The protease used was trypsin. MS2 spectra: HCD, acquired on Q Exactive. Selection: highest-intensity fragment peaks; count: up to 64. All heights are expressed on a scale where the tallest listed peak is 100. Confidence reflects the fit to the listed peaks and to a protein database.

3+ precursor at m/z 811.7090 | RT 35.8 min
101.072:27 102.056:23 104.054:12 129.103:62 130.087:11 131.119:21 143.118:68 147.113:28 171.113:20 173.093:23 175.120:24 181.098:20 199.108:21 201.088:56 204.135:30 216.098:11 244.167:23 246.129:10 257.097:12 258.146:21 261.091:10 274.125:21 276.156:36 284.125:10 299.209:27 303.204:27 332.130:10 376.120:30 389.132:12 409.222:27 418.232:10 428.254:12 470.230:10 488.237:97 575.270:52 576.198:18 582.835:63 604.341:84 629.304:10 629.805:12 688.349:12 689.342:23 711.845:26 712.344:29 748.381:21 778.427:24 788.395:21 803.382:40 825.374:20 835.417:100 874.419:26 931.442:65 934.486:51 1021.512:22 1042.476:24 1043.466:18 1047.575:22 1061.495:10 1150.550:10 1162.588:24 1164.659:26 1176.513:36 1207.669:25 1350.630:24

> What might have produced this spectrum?
[Carbamidomethyl]-LKETC[Carbamidomethyl]VSGEDPTQGADLSPDEK
Certainty: 85%

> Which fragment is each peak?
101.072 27 imm. Q
102.056 23 imm. E
104.054 12 ?
129.103 62 y1-H2O
130.087 11 y1-NH3
131.119 21 ?
143.118 68 a1
147.113 28 y1
171.113 20 b1
173.093 23 ?
175.120 24 ?
181.098 20 ?
199.108 21 ?
201.088 56 ?
204.135 30 ?
216.098 11 ?
244.167 23 ?
246.129 10 ?
257.097 12 ?
258.146 21 y2-H2O
261.091 10 ?
274.125 21 ?
276.156 36 y2
284.125 10 ?
299.209 27 b2
303.204 27 ?
332.130 10 ?
376.120 30 ?
389.132 12 int. SGED
409.222 27 ?
418.232 10 ?
428.254 12 b3
470.230 10 y4-H2O
488.237 97 y4
575.270 52 y5
576.198 18 ?
582.835 63 ?
604.341 84 ?
629.304 10 y12(2+)
629.805 12 y12(2+) M+1
688.349 12 y6
689.342 23 ?
711.845 26 ?
712.344 29 ?
748.381 21 ?
778.427 24 ?
788.395 21 b6
803.382 40 y7
825.374 20 ?
835.417 100 ?
874.419 26 y8
931.442 65 y9
934.486 51 ?
1021.512 22 ?
1042.476 24 y10-NH3
1043.466 18 ?
1047.575 22 ?
1061.495 10 b9
1150.550 10 ?
1162.588 24 ?
1164.659 26 ?
1176.513 36 b10
1207.669 25 ?
1350.630 24 ?

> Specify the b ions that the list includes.
b1, b2, b3, b6, b9 and b10.

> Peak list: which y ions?
y1, y2, y4, y5, y6, y7, y8, y9 and y12.